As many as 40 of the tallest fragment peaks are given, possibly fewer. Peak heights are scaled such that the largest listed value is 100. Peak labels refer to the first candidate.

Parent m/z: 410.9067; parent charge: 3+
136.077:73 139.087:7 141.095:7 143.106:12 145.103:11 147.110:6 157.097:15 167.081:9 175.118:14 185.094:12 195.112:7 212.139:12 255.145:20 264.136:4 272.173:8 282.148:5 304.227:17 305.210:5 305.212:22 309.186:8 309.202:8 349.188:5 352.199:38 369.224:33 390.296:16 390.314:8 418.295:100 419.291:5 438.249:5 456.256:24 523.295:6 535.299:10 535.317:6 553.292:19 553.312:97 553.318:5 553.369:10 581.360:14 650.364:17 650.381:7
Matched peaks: 175.118 is y1 | 272.173 is y2 | 369.224 is y3 | 456.256 is y4 | 553.312 is y5 | 650.364 is y6 | 418.295 is b1 | 581.360 is b2 | 255.145 is y2-NH3 | 352.199 is y3-NH3 | 438.249 is y4-H2O | 535.299 is y5-H2O | 390.296 is a1 | 553.369 is a2 | 157.097 is int(PS-CO) | 167.081 is int(PS-H2O) | 185.094 is int(PS) | 195.112 is int(PP) | 136.077 is imm. Y | 305.212 is cleaved tag
Possible peptides:
- [+304.2054]-LYPPSPPR (almost certain, 99%)
Precursor mass error: -7.5 ppm | Cleavages seen: 7 of 7 | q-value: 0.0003 | Organism: Felis catus | Residues whose order the peaks leave open: none

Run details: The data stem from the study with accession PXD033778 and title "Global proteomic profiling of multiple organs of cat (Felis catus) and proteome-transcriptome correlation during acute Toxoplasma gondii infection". The sample originates from Felis catus. Sample conditions: time: 7 days post-infection. Digest: trypsin. Analysis was carried out on TripleTOF 5600.